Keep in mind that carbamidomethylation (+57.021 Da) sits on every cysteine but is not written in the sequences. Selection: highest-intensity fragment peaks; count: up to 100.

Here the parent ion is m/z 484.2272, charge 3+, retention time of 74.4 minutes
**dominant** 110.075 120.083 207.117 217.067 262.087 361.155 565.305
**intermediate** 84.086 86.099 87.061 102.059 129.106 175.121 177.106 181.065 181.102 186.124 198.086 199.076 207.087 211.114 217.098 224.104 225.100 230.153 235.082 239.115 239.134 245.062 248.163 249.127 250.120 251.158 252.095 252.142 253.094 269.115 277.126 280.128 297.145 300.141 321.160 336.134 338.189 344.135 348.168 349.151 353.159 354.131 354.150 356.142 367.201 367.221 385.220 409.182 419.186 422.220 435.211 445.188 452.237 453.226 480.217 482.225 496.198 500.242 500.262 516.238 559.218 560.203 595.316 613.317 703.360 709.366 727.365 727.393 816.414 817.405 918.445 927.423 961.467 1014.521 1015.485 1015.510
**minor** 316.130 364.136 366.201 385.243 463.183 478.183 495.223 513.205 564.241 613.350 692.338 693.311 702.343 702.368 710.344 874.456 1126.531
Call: M(ox)NVESFNLDHTK
Match probability: 0.99
Modifications: oxidation on M1 | Formula: C61H95N17O22S | Precursor mass error: +2.7 ppm | Intensity explained: 31% | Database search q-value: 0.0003 | Protein's organism: Helicobacter pylori | Residues whose order the peaks leave open: M1-N2, N7-L8, T11-K12
Matched peaks: 86.099 = imm L/I, 120.083 = imm F, 198.086 = b2-CH4SO, 230.153 = y2-H2O, 245.062 = b2-NH3, 248.163 = y2, 262.087 = b2, 349.151 = int SFN, 361.155 = b3, 385.220 = y3, 480.217 = int NLDH, 500.242 = y4, 559.218 = b5-H2O, 560.203 = b5-NH3, 595.316 = y5-H2O, 709.366 = y6-H2O, 710.344 = y6-NH3, 727.365 = y6, 874.456 = y7, 961.467 = y8

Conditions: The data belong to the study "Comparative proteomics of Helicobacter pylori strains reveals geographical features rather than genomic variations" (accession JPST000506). Sample details: organism: Helicobacter pylori. Enzymatic digestion was performed using trypsin.